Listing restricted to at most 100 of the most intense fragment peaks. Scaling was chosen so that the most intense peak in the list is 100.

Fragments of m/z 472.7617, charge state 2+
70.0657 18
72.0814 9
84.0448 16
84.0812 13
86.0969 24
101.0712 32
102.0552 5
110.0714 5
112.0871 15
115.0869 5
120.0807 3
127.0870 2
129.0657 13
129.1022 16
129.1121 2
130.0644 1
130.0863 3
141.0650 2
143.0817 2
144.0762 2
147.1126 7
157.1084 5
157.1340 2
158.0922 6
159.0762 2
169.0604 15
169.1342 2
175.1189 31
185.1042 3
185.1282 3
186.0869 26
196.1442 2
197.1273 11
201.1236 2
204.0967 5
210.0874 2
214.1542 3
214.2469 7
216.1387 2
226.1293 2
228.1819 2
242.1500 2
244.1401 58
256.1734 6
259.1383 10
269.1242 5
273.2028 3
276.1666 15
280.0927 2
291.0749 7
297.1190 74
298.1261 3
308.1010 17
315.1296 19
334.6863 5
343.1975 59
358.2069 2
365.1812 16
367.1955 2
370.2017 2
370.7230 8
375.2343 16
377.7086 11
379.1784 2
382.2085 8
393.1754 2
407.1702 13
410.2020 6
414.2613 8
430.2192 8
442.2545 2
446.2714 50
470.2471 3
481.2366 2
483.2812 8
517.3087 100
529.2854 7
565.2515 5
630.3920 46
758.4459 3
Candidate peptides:
1. EGQIAAVTR 99%
PTMs: none; Formula: C39H69N13O14; Theoretical neutral mass: 943.5087 Da; Mass error: +0.2 ppm; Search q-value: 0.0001; Species: Dreissena polymorpha; Neutral mass: 943.509 Da
Peak identities:
ion	m/z
Imm-V	72.0814
Imm-E-H2O	84.0448
Imm-L/I	86.0969
Imm-Q	101.0712
a1	102.0552
Imm-R-NH3	112.0871
AA-CO internal	115.0869
Imm-R	129.1121
AA internal	143.0817
y1-H2O	157.1084
IA-CO internal	157.1340
y1-NH3	158.0922
a2	159.0762
b2-H2O	169.0604
y1	175.1189
IA internal	185.1282
GQ internal	186.0869
VT internal	201.1236
QI-CO internal	214.1542
QI internal	242.1500
y2-NH3	259.1383
y2	276.1666
b3-H2O	297.1190
b3	315.1296
AAVT internal	343.1975
y3-NH3	358.2069
y7-H2O^2	370.7230
y3	375.2343
b4-H2O	410.2020
y4	446.2714
b5-H2O	481.2366
y5	517.3087
y6	630.3920
y7	758.4459

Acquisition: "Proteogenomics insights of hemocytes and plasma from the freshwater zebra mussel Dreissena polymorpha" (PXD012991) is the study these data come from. Origin (species): Dreissena polymorpha. Digestion: trypsin. The measurements were made on Q Exactive.